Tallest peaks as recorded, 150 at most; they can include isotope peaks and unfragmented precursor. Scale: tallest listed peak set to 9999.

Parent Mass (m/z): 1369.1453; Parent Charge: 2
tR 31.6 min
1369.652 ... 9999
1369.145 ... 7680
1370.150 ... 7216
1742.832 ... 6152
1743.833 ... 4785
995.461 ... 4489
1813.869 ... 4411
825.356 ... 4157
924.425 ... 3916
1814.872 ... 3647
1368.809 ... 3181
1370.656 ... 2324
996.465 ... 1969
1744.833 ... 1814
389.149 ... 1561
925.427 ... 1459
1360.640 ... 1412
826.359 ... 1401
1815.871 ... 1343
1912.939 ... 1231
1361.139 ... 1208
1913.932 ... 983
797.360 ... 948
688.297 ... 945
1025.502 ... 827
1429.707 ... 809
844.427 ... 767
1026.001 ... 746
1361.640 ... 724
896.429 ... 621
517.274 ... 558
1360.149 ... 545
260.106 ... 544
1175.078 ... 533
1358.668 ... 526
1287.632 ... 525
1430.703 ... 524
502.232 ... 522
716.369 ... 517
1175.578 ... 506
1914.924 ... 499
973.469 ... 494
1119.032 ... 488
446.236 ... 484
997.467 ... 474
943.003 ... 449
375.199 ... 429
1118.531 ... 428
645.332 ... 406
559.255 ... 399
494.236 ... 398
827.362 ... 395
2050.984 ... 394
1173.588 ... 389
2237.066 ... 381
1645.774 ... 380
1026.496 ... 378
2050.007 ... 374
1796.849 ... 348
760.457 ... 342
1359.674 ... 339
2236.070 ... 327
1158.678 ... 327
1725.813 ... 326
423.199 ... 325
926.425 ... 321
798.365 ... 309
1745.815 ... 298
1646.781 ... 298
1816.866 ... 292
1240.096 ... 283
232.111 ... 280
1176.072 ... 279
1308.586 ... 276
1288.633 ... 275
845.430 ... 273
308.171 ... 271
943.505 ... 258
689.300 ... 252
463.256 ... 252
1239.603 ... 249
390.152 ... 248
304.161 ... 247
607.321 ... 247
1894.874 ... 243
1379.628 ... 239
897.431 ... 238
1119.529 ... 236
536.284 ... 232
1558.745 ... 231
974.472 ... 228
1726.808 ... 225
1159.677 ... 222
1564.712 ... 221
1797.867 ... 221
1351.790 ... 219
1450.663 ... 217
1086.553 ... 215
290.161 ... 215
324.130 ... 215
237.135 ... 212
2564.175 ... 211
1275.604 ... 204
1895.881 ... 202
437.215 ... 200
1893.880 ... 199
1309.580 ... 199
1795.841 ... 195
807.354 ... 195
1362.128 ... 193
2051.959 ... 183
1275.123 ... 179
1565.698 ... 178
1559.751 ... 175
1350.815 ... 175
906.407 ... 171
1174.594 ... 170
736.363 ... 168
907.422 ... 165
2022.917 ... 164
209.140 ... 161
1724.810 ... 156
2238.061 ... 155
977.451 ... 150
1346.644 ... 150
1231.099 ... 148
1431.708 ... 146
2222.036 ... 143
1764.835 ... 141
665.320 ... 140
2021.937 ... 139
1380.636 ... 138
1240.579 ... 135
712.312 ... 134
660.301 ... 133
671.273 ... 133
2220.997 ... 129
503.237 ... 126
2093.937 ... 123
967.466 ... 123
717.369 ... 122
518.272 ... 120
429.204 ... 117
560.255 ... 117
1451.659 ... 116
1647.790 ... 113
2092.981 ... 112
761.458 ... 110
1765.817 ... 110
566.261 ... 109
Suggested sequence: [Carbamidomethyl]-MAEIGEHVAPSEAANSLEQAQAAAER, fairly confident
Modified residues: carbamidomethylation on the N-terminus
Molecular formula: C112H181N35O43S
Bond coverage: 24 of 25
From protein: Multifunctional protein CAD (CAD, P27708)
Protein positions: 522-547
Organism: Homo sapiens
Residues whose order the peaks leave open: E25-R26
Labelled peaks: 304.161 is y2, 375.199 is y3, 446.236 is y4, 517.274 is y5, 645.332 is y6, 716.369 is y7, 844.427 is y8, 973.469 is y9, 1086.553 is y10, 1173.588 is y11, 1287.632 is y12, 1358.668 is y13, 1429.707 is y14, 1558.745 is y15, 1645.774 is y16, 1742.832 is y17, 1813.869 is y18, 1912.939 is y19, 2050.007 is y20, 1025.502 is y20(2+), 2236.070 is y22, 1118.531 is y22(2+), 1175.078 is y23(2+), 1239.603 is y24(2+), 1275.123 is y25(2+), 260.106 is b2, 389.149 is b3, 502.232 is b4, 559.255 is b5, 688.297 is b6, 825.356 is b7, 924.425 is b8, 995.461 is b9, 1308.586 is b12, 1379.628 is b13, 1450.663 is b14, 1564.712 is b15, 1764.835 is b17, 1893.880 is b18, 2021.937 is b19, 1724.810 is y17-18, 1725.813 is y17-17, 1796.849 is y18-17, 807.354 is b7-18, 906.407 is b8-18, 977.451 is b9-18, 232.111 is a2, 660.301 is a6, 797.360 is a7, 896.429 is a8, 967.466 is a9, 1360.149 is prec-18(2+), 1360.640 is prec-17(2+), 1369.145 is prec(2+), 209.140 is HV-28 internal, 237.135 is HV internal, 308.171 is HVA internal, 324.130 is GEH internal, 423.199 is GEHV internal, 437.215 is IGEH internal, 390.152 is b3 isotope, 503.237 is b4 isotope, 560.255 is b5 isotope, 689.300 is b6 isotope, 717.369 is y7 isotope, 798.365 is a7 isotope, 826.359 is b7 isotope, 827.362 is b7 2nd isotope, 845.430 is y8 isotope, 897.431 is a8 isotope, 925.427 is b8 isotope, 926.425 is b8 2nd isotope, 974.472 is y9 isotope, 996.465 is b9 isotope, 997.467 is b9 2nd isotope, 1026.001 is y20(2+) isotope, 1026.496 is y20(2+) 2nd isotope, 1119.032 is y22(2+) isotope, 1119.529 is y22(2+) 2nd isotope, 1174.594 is y11 isotope, 1175.578 is y23(2+) isotope, 1176.072 is y23(2+) 2nd isotope, 1240.096 is y24(2+) isotope, 1288.633 is y12 isotope, 1309.580 is b12 isotope, 1359.674 is y13 isotope, 1361.139 is prec-17(2+) isotope, 1361.640 is prec-17(2+) 2nd isotope, 1369.652 is prec(2+) isotope, 1370.150 is prec(2+) 2nd isotope, 1370.656 is prec(2+) 3rd isotope, 1380.636 is b13 isotope, 1430.703 is y14 isotope, 1431.708 is y14 2nd isotope, 1451.659 is b14 isotope, 1559.751 is y15 isotope, 1646.781 is y16 isotope, 1647.790 is y16 2nd isotope, 1726.808 is y17-17 isotope, 1743.833 is y17 isotope, 1744.833 is y17 2nd isotope, 1797.867 is y18-17 isotope, 1814.872 is y18 isotope, 1815.871 is y18 2nd isotope, 1816.866 is y18 3rd isotope, 1894.874 is b18 isotope, 1895.881 is b18 2nd isotope, 1913.932 is y19 isotope, 1914.924 is y19 2nd isotope, 2237.066 is y22 isotope, 2238.061 is y22 2nd isotope

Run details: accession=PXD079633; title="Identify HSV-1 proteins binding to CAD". Sample from Homo sapiens. Conditions of this sample: strain: HEK293T; material: cell lysate; genotype: overexpression of Flag-tagged CAD; treatment: HSV-1 infection. Protein cleavage by trypsin. Fragmentation was carried out by HCD, with Q Exactive as the instrument.